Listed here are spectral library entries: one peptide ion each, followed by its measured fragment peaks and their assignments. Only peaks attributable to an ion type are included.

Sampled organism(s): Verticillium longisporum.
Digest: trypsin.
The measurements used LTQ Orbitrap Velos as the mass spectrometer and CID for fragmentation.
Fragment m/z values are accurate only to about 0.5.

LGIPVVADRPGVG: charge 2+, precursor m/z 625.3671
- 483.96 | 100 y10 2+
- 966.60 | 35 y10
- 770.44 | 18 y8
- 671.39 | 16 y7
- 540.48 | 10 y11 2+
- 921.59 | 9 b9
- 600.29 | 9 y6
- 967.66 | 8 y10 isotope
- 480.48 | 7 b5
- 485.22 | 5 y5
- 579.40 | 5 b6
- 650.53 | 3 b7
- 601.33 | 2 y6 isotope
- 284.17 | 2 b3
- 672.27 | 2 y7 isotope
Certainty: confident